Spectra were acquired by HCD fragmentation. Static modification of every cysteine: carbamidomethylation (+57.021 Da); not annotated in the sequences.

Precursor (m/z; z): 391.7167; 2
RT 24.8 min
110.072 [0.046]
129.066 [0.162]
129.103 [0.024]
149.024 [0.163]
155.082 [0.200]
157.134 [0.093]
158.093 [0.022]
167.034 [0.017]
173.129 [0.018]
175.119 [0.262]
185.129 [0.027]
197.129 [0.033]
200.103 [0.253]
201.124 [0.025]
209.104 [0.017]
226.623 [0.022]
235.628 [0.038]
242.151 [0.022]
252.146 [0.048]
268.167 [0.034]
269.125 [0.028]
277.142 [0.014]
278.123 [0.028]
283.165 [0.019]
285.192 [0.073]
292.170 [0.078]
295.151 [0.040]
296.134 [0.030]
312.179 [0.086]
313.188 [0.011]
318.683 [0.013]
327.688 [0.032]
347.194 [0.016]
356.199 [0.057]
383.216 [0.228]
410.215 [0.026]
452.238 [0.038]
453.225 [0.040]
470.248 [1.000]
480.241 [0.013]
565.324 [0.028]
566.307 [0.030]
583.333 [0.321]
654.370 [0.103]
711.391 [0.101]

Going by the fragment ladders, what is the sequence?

Precursor (2+) at m/z 391.7167: neutral mass 781.419 Da.

y series read C-terminus first; origin at water plus a proton (19.018):
y1 175.119: +156.101 = R
y2 312.179: +137.060 = H
y3 383.216: +71.037 = A
y4 470.248: +87.032 = S
y5 583.333: +113.085 = L/I
y6 654.370: +71.037 = A
y7 711.391: +57.021 = G
Going from the last y ion to the whole peptide (MH+): 71.04 = A

b series, read from the N-terminus, beginning at a proton (1.007):
b? 129.066: +128.059 = possibly Q, or A + G (order not shown)
b? 200.103: +71.037 = A
b? 313.188: +113.085 = L/I

Peptide matched to the spectrum: AGALSAHR, computed mass 781.419 Da. Telling L from I takes more than these masses.

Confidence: high
Fragment matches:
immonium H 110.07
b2 129.07
internal AL-CO 157.13
y1-NH3 158.09
internal LS-CO 173.13
y1 175.12
internal AL 185.13
b3 200.10
internal LS 201.12
internal AH 209.10
y4-H2O 2+ 226.62
y4 2+ 235.63
internal GAL 242.15
internal SAH-H2O 278.12
y5-H2O 2+ 283.17
a4 285.19
y5 2+ 292.17
y2-NH3 295.15
internal SAH 296.13
y2 312.18
b4 313.19
y6-H2O 2+ 318.68
y6 2+ 327.69
y7-H2O 2+ 347.19
y7 2+ 356.20
y3 383.22
y4-H2O 452.24
y4-NH3 453.23
y4 470.25
y5-H2O 565.32
y5-NH3 566.31
y5 583.33
y6 654.37
y7 711.39